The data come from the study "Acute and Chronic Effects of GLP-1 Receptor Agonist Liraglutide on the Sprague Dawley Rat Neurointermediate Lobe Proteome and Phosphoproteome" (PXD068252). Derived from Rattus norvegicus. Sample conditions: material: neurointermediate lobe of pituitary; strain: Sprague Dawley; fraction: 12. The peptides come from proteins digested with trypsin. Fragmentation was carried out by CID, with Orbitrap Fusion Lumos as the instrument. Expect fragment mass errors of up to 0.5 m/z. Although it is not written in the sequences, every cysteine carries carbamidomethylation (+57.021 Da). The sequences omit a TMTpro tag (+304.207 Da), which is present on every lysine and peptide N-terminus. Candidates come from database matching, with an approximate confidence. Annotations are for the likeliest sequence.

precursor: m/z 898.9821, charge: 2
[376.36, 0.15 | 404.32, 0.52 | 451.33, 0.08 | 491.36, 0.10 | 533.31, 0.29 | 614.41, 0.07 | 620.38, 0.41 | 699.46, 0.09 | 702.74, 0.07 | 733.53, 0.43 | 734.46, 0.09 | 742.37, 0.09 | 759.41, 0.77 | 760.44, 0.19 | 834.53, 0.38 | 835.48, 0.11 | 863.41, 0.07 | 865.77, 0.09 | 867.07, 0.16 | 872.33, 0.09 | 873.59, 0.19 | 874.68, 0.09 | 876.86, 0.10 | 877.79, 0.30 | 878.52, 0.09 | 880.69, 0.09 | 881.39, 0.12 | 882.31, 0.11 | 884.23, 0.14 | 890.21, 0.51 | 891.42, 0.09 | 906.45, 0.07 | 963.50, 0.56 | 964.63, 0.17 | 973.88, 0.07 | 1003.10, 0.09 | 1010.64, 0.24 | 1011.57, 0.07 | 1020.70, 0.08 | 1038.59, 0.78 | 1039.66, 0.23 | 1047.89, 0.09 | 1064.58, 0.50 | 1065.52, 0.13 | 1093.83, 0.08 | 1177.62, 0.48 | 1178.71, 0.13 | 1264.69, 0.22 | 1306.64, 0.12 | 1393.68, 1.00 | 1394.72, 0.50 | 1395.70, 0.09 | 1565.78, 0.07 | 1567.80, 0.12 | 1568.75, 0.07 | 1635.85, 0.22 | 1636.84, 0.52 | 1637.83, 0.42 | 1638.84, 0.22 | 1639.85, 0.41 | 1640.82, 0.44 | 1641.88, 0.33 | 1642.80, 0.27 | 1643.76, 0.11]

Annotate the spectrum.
{"y5": 533.31, "y7": 759.41, "y8": 906.45, "y9": 963.50, "y10": 1064.58, "y11": 1177.62, "y12": 1306.64, "y13": 1393.68, "b1": 404.32, "b2": 491.36, "b3": 620.38, "b4": 733.53, "b5": 834.53, "b7": 1038.59, "b9": 1264.69, "b12": 1565.78, "y7-NH3": 742.37, "b6-H2O": 873.59, "b7-H2O": 1020.70, "a1": 376.36, "a6": 863.41, "a7": 1010.64, "prec-H2O^2": 890.21, "b4 iso1": 734.46, "y7 iso1": 760.44, "b5 iso1": 835.48, "b6-H2O iso1": 874.68, "y9 iso1": 964.63, "b7 iso1": 1039.66, "y10 iso1": 1065.52, "y11 iso1": 1178.71, "y13 iso1": 1394.72}

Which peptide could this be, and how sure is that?
VSELTGFPEMLGGR, probability 0.99

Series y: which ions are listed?
y5, y7, y8, y9, y10, y11, y12 and y13.

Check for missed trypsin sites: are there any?
No site was missed.

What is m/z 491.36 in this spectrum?
The peak at m/z 491.36 is b2: the first 2 residues (VS), charge 1+.

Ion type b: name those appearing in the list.
b1, b2, b3, b4, b5, b7, b9 and b12.